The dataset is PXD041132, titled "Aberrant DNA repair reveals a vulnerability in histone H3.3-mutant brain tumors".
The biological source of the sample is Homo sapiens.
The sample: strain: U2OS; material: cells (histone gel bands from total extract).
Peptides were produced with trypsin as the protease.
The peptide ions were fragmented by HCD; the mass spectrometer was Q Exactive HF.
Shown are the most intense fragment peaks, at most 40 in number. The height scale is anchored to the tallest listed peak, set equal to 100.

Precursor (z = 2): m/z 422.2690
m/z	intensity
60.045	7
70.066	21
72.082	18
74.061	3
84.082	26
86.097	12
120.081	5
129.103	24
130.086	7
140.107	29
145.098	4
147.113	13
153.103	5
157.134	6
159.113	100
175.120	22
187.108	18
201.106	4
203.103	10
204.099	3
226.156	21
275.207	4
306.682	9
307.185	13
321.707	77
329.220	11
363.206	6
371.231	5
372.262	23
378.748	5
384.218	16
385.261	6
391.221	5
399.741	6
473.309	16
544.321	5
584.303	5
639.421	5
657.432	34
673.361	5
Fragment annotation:
a1 60.045
imm P 70.066
imm V 72.082
imm T 74.061
imm K-NH3 84.082
y1-H2O 129.103
y1-NH3 130.086
y1 147.113
a2 159.113
b2 187.108
internal-PK 226.156
y2 275.207
y5(2+) 329.220
b3 371.231
y3 372.262
y4 473.309
y5-H2O 639.421
y5 657.432
Candidate: SVK(prop)TPKK 0.90
Modifications: propionylation on K3
Chemical formula: C38H70N10O11
Mass error: +1.1 ppm
Explained intensity: 58%
Cleavages seen: 5 of 6
From protein: Histone H1.1 (H1-1, Q02539)
Residues: 149-155
Taxon: Homo sapiens